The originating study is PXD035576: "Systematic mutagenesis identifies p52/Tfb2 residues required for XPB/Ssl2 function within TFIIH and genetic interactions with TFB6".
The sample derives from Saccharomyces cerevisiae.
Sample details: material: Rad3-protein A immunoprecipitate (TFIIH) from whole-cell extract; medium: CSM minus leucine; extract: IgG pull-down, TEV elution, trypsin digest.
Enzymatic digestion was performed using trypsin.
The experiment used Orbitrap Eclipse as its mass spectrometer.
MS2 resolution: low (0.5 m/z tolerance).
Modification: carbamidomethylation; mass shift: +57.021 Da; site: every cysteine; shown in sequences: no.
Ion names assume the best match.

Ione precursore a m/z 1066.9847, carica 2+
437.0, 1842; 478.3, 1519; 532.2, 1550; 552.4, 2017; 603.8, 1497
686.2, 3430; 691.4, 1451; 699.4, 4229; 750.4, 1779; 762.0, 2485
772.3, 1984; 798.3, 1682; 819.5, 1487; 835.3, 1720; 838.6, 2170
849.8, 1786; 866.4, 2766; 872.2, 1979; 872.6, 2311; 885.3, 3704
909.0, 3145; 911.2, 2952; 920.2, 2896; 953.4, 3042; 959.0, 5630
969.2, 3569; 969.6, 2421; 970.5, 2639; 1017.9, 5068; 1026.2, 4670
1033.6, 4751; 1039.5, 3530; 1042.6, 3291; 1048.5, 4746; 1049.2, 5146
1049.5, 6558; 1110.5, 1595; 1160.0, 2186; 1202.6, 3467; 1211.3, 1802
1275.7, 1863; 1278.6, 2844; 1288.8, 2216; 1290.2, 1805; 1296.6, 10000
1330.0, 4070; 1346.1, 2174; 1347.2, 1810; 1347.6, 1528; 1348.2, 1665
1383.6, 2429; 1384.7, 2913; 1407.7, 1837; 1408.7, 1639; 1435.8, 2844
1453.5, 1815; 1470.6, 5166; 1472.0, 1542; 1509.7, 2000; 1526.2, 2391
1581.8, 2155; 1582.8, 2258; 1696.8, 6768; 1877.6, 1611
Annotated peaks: y4 at 437.0, y5 +D at 552.4, y6 +F at 699.4, y7 +V at 798.3, y9 +NG at 969.2, y12 +PTE at 1296.6, y13 +S at 1383.6, y14 +S at 1470.6, b7 at 750.4, b12 at 1278.6, b15 +GVF at 1581.8, b16 +D at 1696.8, b8-H2O at 819.5, b15 M+1 at 1582.8
Leading candidate: TFTVDVSSPTENGVFDPASY
Confidence: 90%
Formula: C95H137N21O35
Monoisotopic mass: 2131.9586 Da
Mass error: -1.8 ppm
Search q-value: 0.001
Source protein: Large ribosomal subunit protein eL22A (RPL22A, P05749)
Position in protein: 14-33
Organism: Saccharomyces cerevisiae
Precursor neutral mass: 2131.955 Da
Order taken from the database: T1-V6, P9-E11, P17-Y20